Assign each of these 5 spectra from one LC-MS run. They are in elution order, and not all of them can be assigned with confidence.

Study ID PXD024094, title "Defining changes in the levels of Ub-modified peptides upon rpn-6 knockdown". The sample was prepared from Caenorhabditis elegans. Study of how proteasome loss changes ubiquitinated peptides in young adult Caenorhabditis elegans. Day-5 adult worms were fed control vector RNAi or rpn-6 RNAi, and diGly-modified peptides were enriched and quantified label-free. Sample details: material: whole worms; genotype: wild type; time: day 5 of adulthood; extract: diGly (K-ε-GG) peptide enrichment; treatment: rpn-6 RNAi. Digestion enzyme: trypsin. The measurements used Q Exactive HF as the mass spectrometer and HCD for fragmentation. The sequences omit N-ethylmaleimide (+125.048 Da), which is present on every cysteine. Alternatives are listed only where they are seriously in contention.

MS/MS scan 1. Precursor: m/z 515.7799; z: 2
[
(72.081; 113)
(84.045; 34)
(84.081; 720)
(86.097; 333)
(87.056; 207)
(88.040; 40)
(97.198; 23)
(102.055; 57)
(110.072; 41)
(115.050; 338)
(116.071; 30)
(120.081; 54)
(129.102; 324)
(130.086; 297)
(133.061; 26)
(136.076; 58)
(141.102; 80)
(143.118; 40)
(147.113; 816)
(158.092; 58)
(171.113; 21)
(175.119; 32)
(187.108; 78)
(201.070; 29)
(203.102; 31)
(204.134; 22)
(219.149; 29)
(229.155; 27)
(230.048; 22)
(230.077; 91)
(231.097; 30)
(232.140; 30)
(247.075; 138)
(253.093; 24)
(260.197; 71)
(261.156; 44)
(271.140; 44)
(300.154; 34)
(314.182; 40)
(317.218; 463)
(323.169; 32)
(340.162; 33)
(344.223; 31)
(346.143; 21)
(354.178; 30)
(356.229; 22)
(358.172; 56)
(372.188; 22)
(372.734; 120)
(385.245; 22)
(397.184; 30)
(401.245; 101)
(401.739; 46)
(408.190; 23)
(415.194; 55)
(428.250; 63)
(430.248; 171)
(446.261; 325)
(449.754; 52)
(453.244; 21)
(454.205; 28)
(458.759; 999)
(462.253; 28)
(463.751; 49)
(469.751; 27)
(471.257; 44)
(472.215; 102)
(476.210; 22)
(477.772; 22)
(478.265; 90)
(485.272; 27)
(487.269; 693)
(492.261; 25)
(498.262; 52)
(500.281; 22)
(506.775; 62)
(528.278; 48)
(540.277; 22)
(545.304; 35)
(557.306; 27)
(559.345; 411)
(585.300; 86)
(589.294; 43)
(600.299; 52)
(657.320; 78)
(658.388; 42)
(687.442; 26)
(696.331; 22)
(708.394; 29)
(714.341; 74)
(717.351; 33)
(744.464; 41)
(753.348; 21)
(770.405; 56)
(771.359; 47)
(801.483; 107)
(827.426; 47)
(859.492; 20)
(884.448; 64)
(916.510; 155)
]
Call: GGDK(gg)LEGIK
Certainty: confident
Next best: nothing close
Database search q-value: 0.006
Source protein: BRCA1-associated protein homolog 2 (brap-2, Q95QN6)
Stretches of unproven order: none
Assignments: 84.045 (imm E-H2O) | 84.081 (imm K-NH3) | 86.097 (imm L/I) | 87.056 (a(2)) | 88.040 (imm D) | 102.055 (imm E) | 115.050 (b(2)) | 129.102 (y(1)-H2O) | 130.086 (y(1)-NH3) | 143.118 (int GI-CO) | 147.113 (y(1)) | 171.113 (int GI) | 230.077 (b(3)) | 260.197 (y(2)) | 300.154 (int LEG) | 317.218 (y(3)) | 356.229 (int K(gg)L) | 358.172 (int DK(gg)) | 401.245 (y(6)(2+)) | 415.194 (int GDK(gg)) | 428.250 (y(4)-H2O) | 446.261 (y(4)) | 449.754 (y(7)-H2O(2+)) | 454.205 (b(4)-H2O) | 458.759 (y(7)(2+)) | 471.257 (int DK(gg)L) | 472.215 (b(4)) | 478.265 (y(8)-H2O(2+)) | 485.272 (int K(gg)LE) | 487.269 (y(8)(2+)) | 506.775 (p-H2O(2+)) | 528.278 (int GDK(gg)L) | 557.306 (a(5)) | 559.345 (y(5)) | 585.300 (b(5)) | 600.299 (int DK(gg)LE) | 696.331 (b(6)-H2O) | 714.341 (b(6)) | 753.348 (b(7)-H2O) | 771.359 (b(7)) | 801.483 (y(6)) | 884.448 (b(8)) | 916.510 (y(7))

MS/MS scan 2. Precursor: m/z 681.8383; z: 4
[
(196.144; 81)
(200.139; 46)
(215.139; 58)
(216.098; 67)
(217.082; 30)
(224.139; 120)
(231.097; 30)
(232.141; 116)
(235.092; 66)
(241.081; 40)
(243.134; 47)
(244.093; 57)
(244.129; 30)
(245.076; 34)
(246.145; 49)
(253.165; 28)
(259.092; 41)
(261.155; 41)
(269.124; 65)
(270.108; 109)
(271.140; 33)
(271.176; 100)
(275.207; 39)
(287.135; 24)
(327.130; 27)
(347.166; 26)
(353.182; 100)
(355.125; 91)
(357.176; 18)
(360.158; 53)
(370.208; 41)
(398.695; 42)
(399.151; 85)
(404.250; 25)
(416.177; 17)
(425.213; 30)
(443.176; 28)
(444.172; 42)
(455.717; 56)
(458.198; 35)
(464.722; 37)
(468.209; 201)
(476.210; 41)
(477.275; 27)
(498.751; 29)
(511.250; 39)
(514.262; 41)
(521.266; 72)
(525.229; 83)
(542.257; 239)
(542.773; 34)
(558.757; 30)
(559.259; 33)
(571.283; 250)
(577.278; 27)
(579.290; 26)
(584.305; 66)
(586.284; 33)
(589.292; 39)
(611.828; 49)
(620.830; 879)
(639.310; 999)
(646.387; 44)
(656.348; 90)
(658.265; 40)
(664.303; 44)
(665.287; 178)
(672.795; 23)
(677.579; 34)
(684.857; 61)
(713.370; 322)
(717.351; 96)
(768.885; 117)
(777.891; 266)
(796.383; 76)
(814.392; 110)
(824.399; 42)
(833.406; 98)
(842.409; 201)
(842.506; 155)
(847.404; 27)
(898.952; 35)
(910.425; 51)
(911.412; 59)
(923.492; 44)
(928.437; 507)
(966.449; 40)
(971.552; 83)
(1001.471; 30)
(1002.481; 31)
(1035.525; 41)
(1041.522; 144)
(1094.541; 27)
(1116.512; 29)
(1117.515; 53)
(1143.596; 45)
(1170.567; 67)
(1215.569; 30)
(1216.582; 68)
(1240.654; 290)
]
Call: KAAPTDETNIEEGGAPGDEPVK(gg)EKK
Certainty: probable
Next best: nothing close
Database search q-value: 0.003
Source protein: Caveolin-1 (cav-1, Q94051)
Stretches of unproven order: K1-A2, P4-D6, G17-D18, P20-V21
Assignments: 200.139 (b(2)) | 215.139 (int IE-CO) | 216.098 (int TN) | 217.082 (int TD) | 231.097 (int ET) | 241.081 (int EE-H2O) | 243.134 (int IE) | 244.093 (int EGG) | 245.076 (int DE) | 253.165 (b(3)-H2O) | 259.092 (int EE) | 270.108 (int PGD) | 271.176 (b(3)) | 275.207 (y(2)) | 357.176 (b(7)(2+)) | 398.695 (b(8)-H2O(2+)) | 399.151 (int PGDE) | 404.250 (y(3)) | 443.176 (int PTDE) | 455.717 (b(9)-H2O(2+)) | 464.722 (b(9)(2+)) | 477.275 (y(7)-H2O(2+)) | 521.266 (b(10)(2+)) | 577.278 (b(11)-NH3(2+)) | 584.305 (b(6)) | 611.828 (y(10)-H2O(2+)) | 620.830 (y(10)(2+)) | 646.387 (y(4)) | 656.348 (y(11)(2+)) | 658.265 (int PTDETN) | 677.579 (p-NH3(4+)) | 684.857 (y(12)(2+)) | 713.370 (y(13)(2+)) | 768.885 (y(14)-H2O(2+)) | 777.891 (y(14)(2+)) | 796.383 (b(8)-H2O) | 814.392 (b(8)) | 833.406 (y(15)-H2O(2+)) | 842.409 (y(15)(2+)) | 842.506 (y(6)) | 898.952 (y(16)(2+)) | 910.425 (b(9)-H2O) | 911.412 (b(9)-NH3) | 928.437 (b(9)) | 971.552 (y(7)) | 1041.522 (b(10)) | 1143.596 (y(9)) | 1170.567 (b(11)) | 1240.654 (y(10))

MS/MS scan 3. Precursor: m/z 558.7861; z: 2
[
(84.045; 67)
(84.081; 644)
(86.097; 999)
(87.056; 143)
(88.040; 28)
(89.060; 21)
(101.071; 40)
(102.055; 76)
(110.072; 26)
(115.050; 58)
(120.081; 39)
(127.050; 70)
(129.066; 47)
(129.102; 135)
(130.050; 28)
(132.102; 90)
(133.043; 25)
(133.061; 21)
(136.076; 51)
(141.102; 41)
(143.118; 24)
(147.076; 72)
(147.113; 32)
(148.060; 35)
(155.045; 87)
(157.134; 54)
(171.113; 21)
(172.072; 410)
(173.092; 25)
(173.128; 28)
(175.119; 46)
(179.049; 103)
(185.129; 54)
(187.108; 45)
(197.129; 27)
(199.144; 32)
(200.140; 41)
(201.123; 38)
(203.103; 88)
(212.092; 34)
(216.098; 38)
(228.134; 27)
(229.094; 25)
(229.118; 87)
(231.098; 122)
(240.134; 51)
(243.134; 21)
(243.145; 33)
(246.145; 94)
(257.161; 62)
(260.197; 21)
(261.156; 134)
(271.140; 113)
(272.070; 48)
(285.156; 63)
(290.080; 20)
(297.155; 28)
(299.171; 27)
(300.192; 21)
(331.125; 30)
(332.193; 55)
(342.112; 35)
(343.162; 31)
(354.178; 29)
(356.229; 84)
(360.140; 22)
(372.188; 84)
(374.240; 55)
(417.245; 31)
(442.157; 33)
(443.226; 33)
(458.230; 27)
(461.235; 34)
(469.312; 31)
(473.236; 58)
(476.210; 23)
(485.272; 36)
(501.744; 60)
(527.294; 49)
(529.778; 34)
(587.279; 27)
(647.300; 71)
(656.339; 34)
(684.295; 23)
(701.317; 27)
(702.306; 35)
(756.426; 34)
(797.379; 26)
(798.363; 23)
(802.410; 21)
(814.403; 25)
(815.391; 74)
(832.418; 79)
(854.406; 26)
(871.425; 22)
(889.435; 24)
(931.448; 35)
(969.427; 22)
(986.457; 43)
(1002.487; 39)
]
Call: GNIK(gg)ETNNL
Certainty: likely
Next best: nothing close
Assignments: 84.045 (imm E-H2O) | 86.097 (imm L/I) | 87.056 (imm N) | 102.055 (imm E) | 132.102 (y(1)) | 155.045 (b(2)-NH3) | 172.072 (b(2)) | 228.134 (y(2)-H2O) | 229.118 (y(2)-NH3) | 246.145 (y(2)) | 257.161 (a(3)) | 285.156 (b(3)) | 343.162 (y(3)-NH3) | 443.226 (y(4)-H2O) | 461.235 (y(4)) | 473.236 (int K(gg)ET) | 485.272 (int IK(gg)E) | 527.294 (b(4)) | 587.279 (int K(gg)ETN) | 656.339 (b(5)) | 814.403 (y(6)-H2O) | 815.391 (y(6)-NH3) | 832.418 (y(6)) | 854.406 (b(7)-NH3) | 871.425 (b(7))

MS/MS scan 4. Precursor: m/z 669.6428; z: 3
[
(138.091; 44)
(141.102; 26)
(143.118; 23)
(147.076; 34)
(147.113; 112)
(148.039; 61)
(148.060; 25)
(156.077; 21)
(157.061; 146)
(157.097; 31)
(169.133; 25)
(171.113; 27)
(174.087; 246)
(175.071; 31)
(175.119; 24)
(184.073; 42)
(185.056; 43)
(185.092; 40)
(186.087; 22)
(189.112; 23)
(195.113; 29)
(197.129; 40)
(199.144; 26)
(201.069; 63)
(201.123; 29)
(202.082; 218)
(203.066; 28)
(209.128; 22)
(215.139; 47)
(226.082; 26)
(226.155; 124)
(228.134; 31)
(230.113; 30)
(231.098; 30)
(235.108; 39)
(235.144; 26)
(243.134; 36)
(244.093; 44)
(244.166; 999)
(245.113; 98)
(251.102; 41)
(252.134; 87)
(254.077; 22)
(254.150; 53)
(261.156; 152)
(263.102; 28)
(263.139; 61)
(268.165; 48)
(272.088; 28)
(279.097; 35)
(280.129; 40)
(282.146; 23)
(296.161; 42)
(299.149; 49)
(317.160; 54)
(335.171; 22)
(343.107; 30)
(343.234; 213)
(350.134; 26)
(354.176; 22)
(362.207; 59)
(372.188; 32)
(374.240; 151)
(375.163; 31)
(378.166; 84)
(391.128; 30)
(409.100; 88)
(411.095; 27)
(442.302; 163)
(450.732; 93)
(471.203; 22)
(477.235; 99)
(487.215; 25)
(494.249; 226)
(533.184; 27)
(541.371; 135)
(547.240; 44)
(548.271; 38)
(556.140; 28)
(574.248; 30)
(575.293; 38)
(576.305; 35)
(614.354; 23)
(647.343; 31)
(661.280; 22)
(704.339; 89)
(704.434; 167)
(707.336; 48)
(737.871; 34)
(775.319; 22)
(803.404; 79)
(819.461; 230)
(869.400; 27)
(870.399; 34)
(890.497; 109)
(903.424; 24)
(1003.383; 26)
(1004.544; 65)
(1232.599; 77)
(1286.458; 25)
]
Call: NSSDEK(gg)CNADYVVVPK
Certainty: confident
Next best: nothing close
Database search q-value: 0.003
Source protein: Major facilitator superfamily (MFS) profile domain-containing protein (mfsd-8.1, O62511)
Stretches of unproven order: N1-S2, S3-E5
Assignments: 147.076 (int SS-CO) | 147.113 (y(1)) | 157.061 (int SS-H2O) | 169.133 (int VP-CO) | 174.087 (a(2)) | 175.071 (int SS) | 184.073 (b(2)-H2O) | 185.056 (b(2)-NH3) | 186.087 (int NA) | 197.129 (int VP) | 199.144 (int VV) | 202.082 (b(2)) | 203.066 (int SD) | 226.155 (y(2)-H2O) | 235.144 (int YV-CO) | 244.166 (y(2)) | 251.102 (int DY-CO) | 263.139 (int YV) | 272.088 (b(3)-NH3) | 279.097 (int DY) | 343.107 (int CN) | 343.234 (y(3)) | 350.134 (int ADY) | 354.176 (int EK(gg)-H2O) | 362.207 (int YVV) | 372.188 (int EK(gg)) | 378.166 (int DYV) | 442.302 (y(4)) | 471.203 (int K(gg)C) | 477.235 (int DYVV) | 487.215 (int DEK(gg)) | 533.184 (b(5)) | 541.371 (y(5)) | 574.248 (int SDEK(gg)) | 704.434 (y(6)) | 737.871 (y(11)(2+)) | 775.319 (b(6)) | 819.461 (y(7)) | 890.497 (y(8)) | 903.424 (y(14)(2+)) | 1003.383 (b(7)) | 1004.544 (y(9)) | 1232.599 (y(10)) | 1286.458 (b(10)-NH3)

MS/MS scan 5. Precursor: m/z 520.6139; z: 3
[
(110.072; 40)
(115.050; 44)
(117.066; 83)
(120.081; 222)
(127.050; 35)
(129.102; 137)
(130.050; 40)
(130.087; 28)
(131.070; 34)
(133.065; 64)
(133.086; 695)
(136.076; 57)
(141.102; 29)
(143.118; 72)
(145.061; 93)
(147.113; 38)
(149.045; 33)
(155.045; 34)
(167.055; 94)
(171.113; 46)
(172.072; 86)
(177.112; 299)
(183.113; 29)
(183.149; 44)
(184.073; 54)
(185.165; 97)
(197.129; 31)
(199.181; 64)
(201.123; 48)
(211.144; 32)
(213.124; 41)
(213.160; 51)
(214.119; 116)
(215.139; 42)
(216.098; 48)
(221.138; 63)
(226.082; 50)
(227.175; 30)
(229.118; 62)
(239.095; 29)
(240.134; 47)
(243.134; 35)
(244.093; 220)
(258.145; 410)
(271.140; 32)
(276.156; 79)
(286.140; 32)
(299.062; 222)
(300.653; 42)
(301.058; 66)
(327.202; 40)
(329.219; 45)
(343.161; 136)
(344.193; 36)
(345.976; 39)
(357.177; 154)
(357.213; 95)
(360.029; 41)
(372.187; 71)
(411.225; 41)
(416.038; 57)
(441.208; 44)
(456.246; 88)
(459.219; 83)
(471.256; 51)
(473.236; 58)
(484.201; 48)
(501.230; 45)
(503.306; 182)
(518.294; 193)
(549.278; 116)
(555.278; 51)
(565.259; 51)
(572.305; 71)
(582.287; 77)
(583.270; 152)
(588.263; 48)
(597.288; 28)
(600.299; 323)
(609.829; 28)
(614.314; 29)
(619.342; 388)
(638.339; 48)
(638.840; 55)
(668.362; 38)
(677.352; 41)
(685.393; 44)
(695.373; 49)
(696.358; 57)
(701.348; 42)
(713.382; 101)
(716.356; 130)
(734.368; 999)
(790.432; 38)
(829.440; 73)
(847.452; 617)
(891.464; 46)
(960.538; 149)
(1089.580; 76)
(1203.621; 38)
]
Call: SGLVNELIDTK(gg)EK
Certainty: confident
Next best: nothing close
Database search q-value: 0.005
Source protein: Dynein regulatory complex subunit 4 (CELE_Y18D10A.11, Q9XW20)
Stretches of unproven order: S1-G2
Assignments: 117.066 (a(2)) | 127.050 (b(2)-H2O) | 129.102 (y(1)-H2O) | 130.087 (y(1)-NH3) | 143.118 (int GL-CO) | 145.061 (b(2)) | 147.113 (y(1)) | 171.113 (int GL) | 185.165 (int LV-CO) | 199.181 (int LI-CO) | 201.123 (int ID-CO) | 213.160 (int LV) | 214.119 (int VN) | 215.139 (int EL-CO) | 216.098 (int NE-CO) | 226.082 (int NE-H2O) | 227.175 (int LI) | 229.118 (int ID) | 240.134 (b(3)-H2O) | 243.134 (int EL) | 244.093 (int NE) | 258.145 (b(3)) | 276.156 (y(2)) | 327.202 (int LVN) | 329.219 (a(4)) | 343.161 (int VNE) | 344.193 (int TK(gg)) | 357.177 (int NEL) | 357.213 (b(4)) | 372.187 (int K(gg)E) | 441.208 (int DTK(gg)-H2O) | 456.246 (int LVNE) | 459.219 (int DTK(gg)) | 471.256 (b(5)) | 473.236 (int TK(gg)E) | 518.294 (y(3)) | 572.305 (a(6)) | 582.287 (b(6)-H2O) | 583.270 (b(6)-NH3) | 588.263 (int DTK(gg)E) | 600.299 (b(6)) | 619.342 (y(4)) | 685.393 (a(7)) | 695.373 (b(7)-H2O) | 696.358 (b(7)-NH3) | 713.382 (b(7)) | 716.356 (y(5)-H2O) | 734.368 (y(5)) | 829.440 (y(6)-H2O) | 847.452 (y(6)) | 960.538 (y(7)) | 1089.580 (y(8)) | 1203.621 (y(9))